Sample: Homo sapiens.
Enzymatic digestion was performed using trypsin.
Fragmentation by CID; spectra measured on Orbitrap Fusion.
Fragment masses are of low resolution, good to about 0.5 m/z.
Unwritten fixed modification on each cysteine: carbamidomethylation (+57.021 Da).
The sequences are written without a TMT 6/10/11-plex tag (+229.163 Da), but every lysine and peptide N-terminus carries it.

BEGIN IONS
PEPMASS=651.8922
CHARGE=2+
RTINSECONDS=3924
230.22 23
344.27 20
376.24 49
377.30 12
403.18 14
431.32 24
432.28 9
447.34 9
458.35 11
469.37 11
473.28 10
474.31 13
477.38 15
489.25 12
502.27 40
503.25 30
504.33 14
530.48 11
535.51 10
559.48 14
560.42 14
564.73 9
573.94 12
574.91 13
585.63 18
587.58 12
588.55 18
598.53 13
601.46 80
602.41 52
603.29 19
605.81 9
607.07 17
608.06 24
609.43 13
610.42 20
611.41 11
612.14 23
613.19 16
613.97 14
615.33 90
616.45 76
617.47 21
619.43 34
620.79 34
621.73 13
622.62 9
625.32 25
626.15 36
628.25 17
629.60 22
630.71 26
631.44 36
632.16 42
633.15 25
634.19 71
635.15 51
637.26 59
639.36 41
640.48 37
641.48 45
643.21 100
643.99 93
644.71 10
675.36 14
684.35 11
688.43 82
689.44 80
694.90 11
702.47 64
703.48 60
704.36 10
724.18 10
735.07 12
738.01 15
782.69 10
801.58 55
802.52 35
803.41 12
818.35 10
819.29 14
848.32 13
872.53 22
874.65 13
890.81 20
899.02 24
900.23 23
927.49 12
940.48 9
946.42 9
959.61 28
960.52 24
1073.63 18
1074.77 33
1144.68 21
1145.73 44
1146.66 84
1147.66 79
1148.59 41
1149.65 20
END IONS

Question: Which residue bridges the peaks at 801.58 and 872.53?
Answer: It works out to 70.95, which fits alanine (A) (residue mass 71.04).

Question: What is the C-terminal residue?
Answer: It is lysine (K).

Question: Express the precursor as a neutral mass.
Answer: M = (m/z − 1.00728) × 2 = 1301.770 Da.

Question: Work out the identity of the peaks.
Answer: {"376.24": "y1", "601.46": "y3", "688.43": "y4", "801.58": "y5", "872.53": "y6", "959.61": "y7", "344.27": "b1", "431.32": "b2", "502.27": "b3", "615.33": "b4", "702.47": "b5", "927.49": "b7", "684.35": "b5-H2O", "403.18": "a2", "474.31": "a3", "643.21": "prec-H2O^2+", "377.30": "y1 13C", "432.28": "b2 13C", "802.52": "y5 13C"}

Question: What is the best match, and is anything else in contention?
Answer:
#1 NSAISPQK (prob. 99%)

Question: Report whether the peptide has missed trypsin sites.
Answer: Zero missed sites.

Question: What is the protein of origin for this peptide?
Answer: Zinc finger protein 644 (ZNF644, Q9H582), residues 1185 to 1192.

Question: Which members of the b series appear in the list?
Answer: b1, b2, b3, b4, b5 and b7.